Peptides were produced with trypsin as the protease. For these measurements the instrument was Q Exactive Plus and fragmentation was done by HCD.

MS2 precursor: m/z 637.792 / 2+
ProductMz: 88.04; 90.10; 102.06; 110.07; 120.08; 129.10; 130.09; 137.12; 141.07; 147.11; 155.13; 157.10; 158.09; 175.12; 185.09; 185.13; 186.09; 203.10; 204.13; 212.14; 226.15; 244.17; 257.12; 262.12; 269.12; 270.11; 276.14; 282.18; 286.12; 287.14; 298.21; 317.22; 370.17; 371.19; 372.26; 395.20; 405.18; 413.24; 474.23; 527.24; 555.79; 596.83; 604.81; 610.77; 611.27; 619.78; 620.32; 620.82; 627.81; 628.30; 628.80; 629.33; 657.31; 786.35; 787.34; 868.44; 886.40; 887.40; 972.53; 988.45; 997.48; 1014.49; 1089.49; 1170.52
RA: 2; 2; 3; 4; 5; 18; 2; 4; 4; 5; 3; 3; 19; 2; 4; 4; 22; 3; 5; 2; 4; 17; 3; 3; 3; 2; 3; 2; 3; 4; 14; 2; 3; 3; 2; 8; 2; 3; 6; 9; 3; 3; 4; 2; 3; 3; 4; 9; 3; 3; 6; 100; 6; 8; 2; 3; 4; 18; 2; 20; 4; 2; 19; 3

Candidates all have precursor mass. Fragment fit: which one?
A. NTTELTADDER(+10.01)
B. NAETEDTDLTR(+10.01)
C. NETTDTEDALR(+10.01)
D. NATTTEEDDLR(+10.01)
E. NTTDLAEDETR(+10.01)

Choose D, NATTTEEDDLR(+10.01). For the b and y ions, the match counts are 1 for A, 3 for B, 2 for C, 10 for D and 1 for E.

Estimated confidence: high, 99%
Fragment ions: 186.09 -> b2, 988.45 -> y8, 158.09 -> a2, 1089.49 -> y9, 887.40 -> y7, 298.21 -> y2, 786.35 -> y6, 657.31 -> y5, 185.13 -> y1, 287.14 -> b3, 370.17 -> b4-H2O, 102.06 -> E immonium, 269.12 -> b3-H2O, 413.24 -> y3, 88.04 -> D immonium, 270.11 -> b3-NH3